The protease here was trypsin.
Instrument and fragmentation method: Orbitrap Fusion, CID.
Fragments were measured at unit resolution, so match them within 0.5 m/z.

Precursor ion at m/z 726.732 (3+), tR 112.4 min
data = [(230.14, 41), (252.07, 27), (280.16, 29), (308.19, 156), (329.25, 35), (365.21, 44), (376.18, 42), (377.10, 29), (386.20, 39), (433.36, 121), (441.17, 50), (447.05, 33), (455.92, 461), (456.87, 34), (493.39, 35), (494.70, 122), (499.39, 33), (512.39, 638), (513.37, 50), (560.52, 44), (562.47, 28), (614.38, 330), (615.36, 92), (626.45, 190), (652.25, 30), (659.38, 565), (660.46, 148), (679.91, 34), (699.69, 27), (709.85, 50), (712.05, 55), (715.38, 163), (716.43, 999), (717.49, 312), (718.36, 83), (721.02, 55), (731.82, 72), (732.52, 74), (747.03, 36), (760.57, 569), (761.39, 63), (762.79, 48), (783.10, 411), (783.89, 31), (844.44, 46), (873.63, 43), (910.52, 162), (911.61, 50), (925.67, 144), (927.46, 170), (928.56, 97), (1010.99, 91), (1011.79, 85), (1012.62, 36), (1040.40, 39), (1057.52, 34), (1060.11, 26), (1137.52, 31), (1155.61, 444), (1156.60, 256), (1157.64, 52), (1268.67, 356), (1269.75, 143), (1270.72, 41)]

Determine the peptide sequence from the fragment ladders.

Precursor m/z 726.732 at 3+ works out to 2177.174 Da neutral mass.

From a start of water plus a proton (19.018), the y ions read from the C-terminal end:
y1 376.18: +357.16 = K(+229.16)
y2 433.36: +57.18 = G
y3 562.47: +129.11 = E
y4 659.38: +96.91 = P
y5 716.43: +57.05 = G
y6 910.52: +194.09 = H(+57.02)
What is left from the last y ion to MH+: 1267.66 = a gap (residues unknown)

Reading the b ions from the N-terminus, with a proton (1.007) as the start:
b1 329.25: +328.24 = V with the terminal +229.16
b2 386.20: +56.95 = G
b3 499.39: +113.19 = L/I
b4 614.38: +114.99 = D
b5 715.38: +101.00 = T
b7 927.46: +212.08 = a mass that would fit D + P, or L/I + V
b9 1155.61: +228.15 = a mass that would fit D + L/I, or E + V, or M + P, or N + N
b10 1268.67: +113.06 = L/I

The steps fix (tmt)-VGLDT<212.08><228.15>LH(cam)GPEGK(tmt), where a mass stands for residues that they leave open. Mass does not tell L from I, so L stands for either.

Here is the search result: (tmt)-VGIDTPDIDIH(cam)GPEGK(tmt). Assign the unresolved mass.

- PD: calculated 212.080, observed 212.08
- ID: calculated 228.111, observed 228.15
Total: 2177.173 Da calculated, 2177.174 Da from the precursor.

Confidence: 90%
Identified fragments: 329.25: b1; 376.18: y1; 386.20: b2; 433.36: y2; 455.92: y6^2; 499.39: b3; 562.47: y3; 614.38: b4; 615.36: b4 13C; 626.45: y9^2; 659.38: y4; 660.46: y4 13C; 715.38: b5; 716.43: y5; 717.49: y5 13C; 760.57: b12^2; 783.10: y12^2; 873.63: b14^2; 910.52: y6; 911.61: y6 13C; 925.67: y15^2; 927.46: b7; 928.56: b7 13C; 1155.61: b9; 1156.60: b9 13C; 1268.67: b10; 1269.75: b10 13C